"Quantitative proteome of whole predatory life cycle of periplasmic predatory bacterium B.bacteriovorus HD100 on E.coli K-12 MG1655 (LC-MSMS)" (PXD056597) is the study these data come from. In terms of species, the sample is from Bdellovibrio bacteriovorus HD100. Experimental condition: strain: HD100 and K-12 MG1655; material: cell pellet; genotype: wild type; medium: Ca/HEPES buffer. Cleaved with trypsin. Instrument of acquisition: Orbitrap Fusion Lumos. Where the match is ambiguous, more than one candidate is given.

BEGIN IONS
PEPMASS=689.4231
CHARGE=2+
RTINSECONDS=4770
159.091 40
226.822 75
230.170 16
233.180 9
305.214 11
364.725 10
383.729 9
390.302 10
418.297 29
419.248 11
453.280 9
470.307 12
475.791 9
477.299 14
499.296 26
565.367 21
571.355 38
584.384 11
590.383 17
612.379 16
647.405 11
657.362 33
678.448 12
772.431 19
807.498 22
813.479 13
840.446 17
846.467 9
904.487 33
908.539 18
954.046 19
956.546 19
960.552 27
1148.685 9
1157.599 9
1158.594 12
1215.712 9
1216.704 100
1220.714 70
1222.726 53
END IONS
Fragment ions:
| m/z | ion |
|---|---|
| 470.31 | y4 |
| 571.36 | y5 +T |
| 813.48 | y7 +IE |
| 960.55 | y8 +F |
| 418.30 | b1 +(tmtpro)-L |
| 565.37 | b2 +F |
| 678.45 | b3 +I |
| 807.50 | b4 +E |
| 908.54 | b5 +T |
| 453.28 | y4-NH3 |
| 390.30 | a1 |
| 305.21 | cleaved tag |
Top hit: (tmtpro)-LFIETPVVR
Confidence in the match: 99%
Other contenders: none in contention
Molecular formula: C59[13C]7H109N13[15N]2O16
Monoisotopic mass: 1376.8352 Da
Error: -2.6 ppm
Bonds covered: 5 of 8
From protein: MFS permease (ydeR, Q6MH96)
Position in protein: 221-229
Measured neutral mass: 1376.832 Da
Order not shown by the fragments: P6-R9